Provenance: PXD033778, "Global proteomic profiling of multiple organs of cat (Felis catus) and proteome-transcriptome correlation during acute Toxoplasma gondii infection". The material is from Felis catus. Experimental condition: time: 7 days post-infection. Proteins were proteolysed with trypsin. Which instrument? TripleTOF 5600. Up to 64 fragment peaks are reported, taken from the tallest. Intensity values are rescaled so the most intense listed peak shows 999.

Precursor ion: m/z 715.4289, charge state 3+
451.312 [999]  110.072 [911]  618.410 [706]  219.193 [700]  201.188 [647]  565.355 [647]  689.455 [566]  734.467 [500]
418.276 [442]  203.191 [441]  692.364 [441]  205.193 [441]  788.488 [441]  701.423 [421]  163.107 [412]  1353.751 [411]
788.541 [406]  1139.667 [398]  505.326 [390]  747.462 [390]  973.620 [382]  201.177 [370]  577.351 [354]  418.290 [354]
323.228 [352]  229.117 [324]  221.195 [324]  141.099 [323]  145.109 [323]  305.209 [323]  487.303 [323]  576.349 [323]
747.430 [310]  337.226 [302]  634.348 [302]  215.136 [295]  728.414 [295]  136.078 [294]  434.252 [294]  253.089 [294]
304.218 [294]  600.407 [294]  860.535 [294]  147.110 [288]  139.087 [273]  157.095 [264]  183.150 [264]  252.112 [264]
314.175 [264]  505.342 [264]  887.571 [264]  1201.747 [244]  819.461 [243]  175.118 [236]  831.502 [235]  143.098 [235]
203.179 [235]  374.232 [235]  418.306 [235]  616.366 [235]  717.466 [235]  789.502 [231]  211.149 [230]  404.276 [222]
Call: [iTRAQ8plex]-LESLLLLDLQHNK[iTRAQ8plex]
Confidence: firm
Modifications: an iTRAQ 8-plex tag on the N-terminus and an iTRAQ 8-plex tag on K13 | Formula: C83[13C]14H166N24[15N]2O27 | Calculated mass: 2143.2826 Da | Explained intensity: 21% | Backbone bonds with an ion: 7 of 12 | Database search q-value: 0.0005 | Protein: LRRNT domain-containing protein (PRELP, A0ABI7XYS0) | Protein positions: 191-203 | Taxon: Felis catus | Neutral mass: 2143.265 Da | Residues whose order the peaks leave open: E2-L4, L7-D8, L9-H11
Ions assigned: 110.072 is immonium H, 305.209 is intact tag, 418.290 is b1, 451.312 is y1, 565.355 is y2, 616.366 is b3-H2O, 747.462 is b4, 860.535 is b5, 973.620 is b6, 1201.747 is b8